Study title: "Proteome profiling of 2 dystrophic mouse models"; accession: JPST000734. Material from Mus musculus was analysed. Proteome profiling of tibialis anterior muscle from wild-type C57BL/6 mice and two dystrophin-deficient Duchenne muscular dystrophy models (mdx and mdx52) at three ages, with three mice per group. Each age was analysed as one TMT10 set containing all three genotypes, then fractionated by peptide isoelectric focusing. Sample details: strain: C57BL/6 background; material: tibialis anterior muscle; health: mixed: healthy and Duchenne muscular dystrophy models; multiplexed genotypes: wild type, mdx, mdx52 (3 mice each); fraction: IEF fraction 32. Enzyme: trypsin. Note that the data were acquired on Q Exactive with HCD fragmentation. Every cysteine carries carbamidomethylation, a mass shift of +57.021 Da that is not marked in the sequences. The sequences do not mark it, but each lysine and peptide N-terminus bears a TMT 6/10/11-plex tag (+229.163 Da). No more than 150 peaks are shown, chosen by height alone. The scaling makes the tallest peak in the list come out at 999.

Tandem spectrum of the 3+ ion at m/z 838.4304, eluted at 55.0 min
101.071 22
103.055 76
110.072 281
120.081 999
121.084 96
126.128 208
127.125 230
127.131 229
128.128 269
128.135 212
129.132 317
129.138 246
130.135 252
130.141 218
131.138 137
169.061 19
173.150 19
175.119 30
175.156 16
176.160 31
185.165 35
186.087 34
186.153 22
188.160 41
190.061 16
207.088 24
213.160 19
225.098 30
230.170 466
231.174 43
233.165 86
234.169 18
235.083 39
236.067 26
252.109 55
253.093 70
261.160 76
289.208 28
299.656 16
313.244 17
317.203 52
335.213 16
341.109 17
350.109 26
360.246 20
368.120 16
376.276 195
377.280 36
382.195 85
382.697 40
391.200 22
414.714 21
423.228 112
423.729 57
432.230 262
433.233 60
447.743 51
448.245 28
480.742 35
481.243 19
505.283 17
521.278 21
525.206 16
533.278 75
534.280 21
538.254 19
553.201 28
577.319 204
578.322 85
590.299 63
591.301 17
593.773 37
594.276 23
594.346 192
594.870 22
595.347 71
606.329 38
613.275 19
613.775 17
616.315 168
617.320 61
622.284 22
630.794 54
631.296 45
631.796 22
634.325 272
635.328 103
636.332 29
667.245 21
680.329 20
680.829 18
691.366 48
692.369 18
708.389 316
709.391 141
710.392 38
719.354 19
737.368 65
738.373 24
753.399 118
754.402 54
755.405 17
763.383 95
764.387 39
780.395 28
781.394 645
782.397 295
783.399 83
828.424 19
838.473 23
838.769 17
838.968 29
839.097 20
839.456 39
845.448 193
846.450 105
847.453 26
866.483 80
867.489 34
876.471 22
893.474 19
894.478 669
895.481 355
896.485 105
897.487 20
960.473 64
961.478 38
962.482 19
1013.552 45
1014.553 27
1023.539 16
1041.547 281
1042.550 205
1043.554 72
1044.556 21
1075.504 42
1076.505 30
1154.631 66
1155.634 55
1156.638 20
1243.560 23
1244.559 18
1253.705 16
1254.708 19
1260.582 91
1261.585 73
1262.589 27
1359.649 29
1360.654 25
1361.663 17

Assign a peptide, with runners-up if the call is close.
SDTTFLFLVGQDDHNW[+31.9898]K
Estimated probability: 90%

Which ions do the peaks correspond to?
376.276 is y1; 594.346 is y2; 708.389 is y3; 845.448 is y4; 423.228 is y4++; 960.473 is y5; 480.742 is y5++; 1075.504 is y6; 538.254 is y6++; 1260.582 is y8; 630.794 is y8++; 1359.649 is y9; 680.329 is y9++; 317.203 is b1; 432.230 is b2; 533.278 is b3; 634.325 is b4; 781.394 is b5; 894.478 is b6; 1041.547 is b7; 1154.631 is b8; 1253.705 is b9; 577.319 is y2-NH3; 691.366 is y3-NH3; 828.424 is y4-NH3; 414.714 is y4-NH3++; 593.773 is y7-NH3++; 1243.560 is y8-NH3; 622.284 is y8-NH3++; 616.315 is b4-H2O; 763.383 is b5-H2O; 876.471 is b6-H2O; 1023.539 is b7-H2O; 289.208 is a1; 505.283 is a3; 606.329 is a4; 753.399 is a5; 866.483 is a6; 1013.552 is a7; 185.165 is int(LV-CO); 186.087 is int(GQ); 213.160 is int(LV); 225.098 is int(DH-CO); 233.165 is int(FL-CO); 252.109 is int(HN); 253.093 is int(DH); 261.160 is int(FL); 368.120 is int(DDH); 101.071 is imm(Q); 110.072 is imm(H); 120.081 is imm(F); 230.170 is intact tag; 126.128 is tag reporter; 127.125 is tag reporter; 127.131 is tag reporter; 128.128 is tag reporter; 128.135 is tag reporter; 129.132 is tag reporter; 129.138 is tag reporter; 130.135 is tag reporter; 130.141 is tag reporter; 131.138 is tag reporter; 121.084 is imm(F) isotope; 231.174 is intact tag isotope; 234.169 is int(FL-CO) isotope; 377.280 is y1 isotope; 423.729 is y4++ isotope; 433.233 is b2 isotope; 481.243 is y5++ isotope; 534.280 is b3 isotope; 578.322 is y2-NH3 isotope; 594.276 is y7-NH3++ isotope; 595.347 is y2 isotope; 617.320 is b4-H2O isotope; 631.296 is y8++ isotope; 631.796 is y8++ 2nd isotope; 635.328 is b4 isotope; 636.332 is b4 2nd isotope; 680.829 is y9++ isotope; 692.369 is y3-NH3 isotope; 709.391 is y3 isotope; 710.392 is y3 2nd isotope; 754.402 is a5 isotope; 755.405 is a5 2nd isotope; 764.387 is b5-H2O isotope; 782.397 is b5 isotope; 783.399 is b5 2nd isotope; 846.450 is y4 isotope; 847.453 is y4 2nd isotope; 867.489 is a6 isotope; 895.481 is b6 isotope; 896.485 is b6 2nd isotope; 897.487 is b6 3rd isotope; 961.478 is y5 isotope; 962.482 is y5 2nd isotope; 1014.553 is a7 isotope; 1042.550 is b7 isotope; 1043.554 is b7 2nd isotope; 1044.556 is b7 3rd isotope; 1076.505 is y6 isotope; 1155.634 is b8 isotope; 1156.638 is b8 2nd isotope; 1244.559 is y8-NH3 isotope; 1254.708 is b9 isotope; 1261.585 is y8 isotope; 1262.589 is y8 2nd isotope; 1360.654 is y9 isotope; 1361.663 is y9 2nd isotope